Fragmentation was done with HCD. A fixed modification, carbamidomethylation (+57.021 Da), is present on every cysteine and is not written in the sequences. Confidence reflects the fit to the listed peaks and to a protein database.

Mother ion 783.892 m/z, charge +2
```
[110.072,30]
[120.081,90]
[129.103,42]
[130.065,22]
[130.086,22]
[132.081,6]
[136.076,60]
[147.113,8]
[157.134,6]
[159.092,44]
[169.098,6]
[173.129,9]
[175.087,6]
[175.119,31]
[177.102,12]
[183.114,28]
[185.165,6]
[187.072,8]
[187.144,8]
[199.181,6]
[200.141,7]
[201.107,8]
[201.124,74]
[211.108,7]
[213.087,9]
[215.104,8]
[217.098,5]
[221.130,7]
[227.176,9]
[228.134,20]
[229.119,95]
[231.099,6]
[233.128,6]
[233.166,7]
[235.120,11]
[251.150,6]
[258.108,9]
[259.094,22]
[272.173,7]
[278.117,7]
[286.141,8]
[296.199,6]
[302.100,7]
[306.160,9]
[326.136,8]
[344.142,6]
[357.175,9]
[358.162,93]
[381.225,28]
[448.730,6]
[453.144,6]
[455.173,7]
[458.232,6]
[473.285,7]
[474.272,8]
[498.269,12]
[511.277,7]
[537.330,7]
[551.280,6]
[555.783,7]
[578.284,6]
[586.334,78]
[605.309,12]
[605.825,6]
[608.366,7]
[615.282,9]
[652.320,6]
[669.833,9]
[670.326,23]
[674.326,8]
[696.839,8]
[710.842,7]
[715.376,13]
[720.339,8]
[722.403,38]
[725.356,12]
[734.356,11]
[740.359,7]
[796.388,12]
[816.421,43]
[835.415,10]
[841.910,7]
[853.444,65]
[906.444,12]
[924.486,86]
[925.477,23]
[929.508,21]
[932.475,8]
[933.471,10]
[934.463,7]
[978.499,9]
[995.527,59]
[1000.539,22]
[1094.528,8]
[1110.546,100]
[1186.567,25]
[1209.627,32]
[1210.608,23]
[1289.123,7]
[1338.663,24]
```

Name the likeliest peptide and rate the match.
VEEVDAAMNARPHK
Probability correct: 0.99

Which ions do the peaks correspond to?
110.072 imm. H, 129.103 y1-H2O, 130.086 y1-NH3, 147.113 y1, 187.072 internal DA, 201.124 a2, 211.108 b2-H2O, 215.104 internal VD, 229.119 b2, 231.099 internal EE-CO, 235.120 internal PH, 258.108 internal DAA, 259.094 internal EE, 286.141 internal VDA, 357.175 internal VDAA, 358.162 b3, 381.225 y3, 498.269 y9++, 537.330 y4, 555.783 y10++, 605.309 y11++, 608.366 y5, 669.833 y12++, 710.842 b13++, 722.403 y6, 725.356 y13-H2O++, 734.356 y13++, 853.444 y7, 924.486 y8, 978.499 y9-NH3, 995.527 y9, 1110.546 y10, 1186.567 b11, 1209.627 y11, 1338.663 y12

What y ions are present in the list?
y1, y3, y4, y5, y6, y7, y8, y9, y10, y11, y12 and y13.

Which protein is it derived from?
Heterogeneous nuclear ribonucleoprotein A1 (HNRNPA1, P09651), residues 65 to 78 (other genes whose proteins hold it: 1).

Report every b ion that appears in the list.
b2, b3, b11 and b13.

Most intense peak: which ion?
The peak at m/z 1110.546 belongs to y10, i.e. the last 10 residues (DAAMNARPHK), charge 1+.